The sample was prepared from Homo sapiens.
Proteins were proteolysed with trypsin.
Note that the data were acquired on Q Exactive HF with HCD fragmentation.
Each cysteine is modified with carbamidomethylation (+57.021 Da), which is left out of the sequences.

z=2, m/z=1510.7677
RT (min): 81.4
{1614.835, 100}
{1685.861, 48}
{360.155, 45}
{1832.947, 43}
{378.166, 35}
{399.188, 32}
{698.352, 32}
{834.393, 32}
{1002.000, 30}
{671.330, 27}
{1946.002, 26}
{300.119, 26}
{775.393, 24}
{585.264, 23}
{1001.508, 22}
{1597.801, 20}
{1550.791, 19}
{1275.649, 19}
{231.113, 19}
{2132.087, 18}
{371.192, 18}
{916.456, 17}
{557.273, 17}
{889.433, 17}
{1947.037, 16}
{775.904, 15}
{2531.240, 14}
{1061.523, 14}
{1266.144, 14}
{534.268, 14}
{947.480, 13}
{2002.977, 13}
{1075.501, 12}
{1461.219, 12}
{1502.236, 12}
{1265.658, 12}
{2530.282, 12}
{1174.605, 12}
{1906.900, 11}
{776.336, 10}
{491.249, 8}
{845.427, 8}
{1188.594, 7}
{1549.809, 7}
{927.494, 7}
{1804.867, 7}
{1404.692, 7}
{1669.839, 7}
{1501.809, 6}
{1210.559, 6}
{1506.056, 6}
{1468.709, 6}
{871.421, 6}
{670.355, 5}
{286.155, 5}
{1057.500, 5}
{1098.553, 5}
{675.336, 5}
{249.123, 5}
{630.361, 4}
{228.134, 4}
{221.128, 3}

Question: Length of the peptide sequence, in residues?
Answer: A total of 25 residues.

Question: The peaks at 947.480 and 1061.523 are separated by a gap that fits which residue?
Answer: The match is asparagine (N): gap 114.043, residue mass 114.043.

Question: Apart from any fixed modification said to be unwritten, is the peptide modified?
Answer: No reportable modification.

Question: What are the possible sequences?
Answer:
1. FTEIPSDVWLFAPLETLNLYHNCIK (prob. 99%)

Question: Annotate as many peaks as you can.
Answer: y(4) at 534.268; y(5) +H at 671.330; y(6) +Y at 834.393; y(7) +L at 947.480; y(8) +N at 1061.523; y(9) +L at 1174.605; y(10) +T at 1275.649; y(11) +E at 1404.692; y(13) +PL at 1614.835; y(14) +A at 1685.861; y(15) +F at 1832.947; y(16) +L at 1946.002; y(17) +W at 2132.087; y(21) at 2530.282; y(21)(2+) at 1265.658; b(2) +FT at 249.123; b(3) +E at 378.166; b(4) +I at 491.249; b(6) +PS at 675.336; b(8) +DV at 889.433; b(9) +W at 1075.501; b(10) +L at 1188.594; y(13)-NH3 at 1597.801; b(2)-H2O at 231.113; b(3)-H2O at 360.155; b(8)-H2O at 871.421; b(9)-H2O at 1057.500; a(2) at 221.128; precursor-NH3(2+) at 1502.236; int(LN) at 228.134; int(VW) at 286.155; int(PSD) at 300.119; int(PSDV) at 399.188; int(PSDVW) at 585.264; int(PSDVWL) at 698.352

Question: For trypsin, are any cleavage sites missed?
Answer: No.